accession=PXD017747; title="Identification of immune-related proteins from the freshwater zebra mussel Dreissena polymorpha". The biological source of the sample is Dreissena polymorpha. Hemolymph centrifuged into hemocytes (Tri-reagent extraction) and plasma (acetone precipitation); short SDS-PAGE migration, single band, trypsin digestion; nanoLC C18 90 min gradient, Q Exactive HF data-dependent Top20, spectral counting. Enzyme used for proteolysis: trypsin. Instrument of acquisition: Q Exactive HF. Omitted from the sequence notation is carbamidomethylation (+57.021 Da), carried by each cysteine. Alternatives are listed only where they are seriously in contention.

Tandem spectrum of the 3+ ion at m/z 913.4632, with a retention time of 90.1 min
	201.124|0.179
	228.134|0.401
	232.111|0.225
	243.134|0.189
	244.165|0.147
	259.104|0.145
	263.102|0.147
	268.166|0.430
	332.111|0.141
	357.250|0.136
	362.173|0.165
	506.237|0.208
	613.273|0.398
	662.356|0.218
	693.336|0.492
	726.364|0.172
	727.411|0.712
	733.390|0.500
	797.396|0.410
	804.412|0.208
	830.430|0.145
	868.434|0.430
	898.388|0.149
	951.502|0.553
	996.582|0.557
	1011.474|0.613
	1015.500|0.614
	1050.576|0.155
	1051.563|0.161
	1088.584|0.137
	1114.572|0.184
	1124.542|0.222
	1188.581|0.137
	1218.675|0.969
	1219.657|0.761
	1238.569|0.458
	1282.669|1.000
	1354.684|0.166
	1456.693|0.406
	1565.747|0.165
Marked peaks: y4 (613.27); y5 +L (726.36); y6 +A (797.40); y7 +A (868.43); y8 +F (1015.50); y9 +V (1114.57); y11 +PA (1282.67); b10 (1011.47); b11 +L (1124.54); b14 +NFA (1456.69); y8-CH4SO (951.50); y9-CH4SO (1050.58); int PAV (268.17)
Likeliest peptide: IPDGTGEQNVLNFAPAVFAALYM(ox)QR
P(correct): 90%
Not ruled out: none found
PTMs: oxidation on M23 | Molecular formula: C123H188N32O37S | Error: +5.2 ppm | Matched intensity: 41% | Protein's organism: Dreissena polymorpha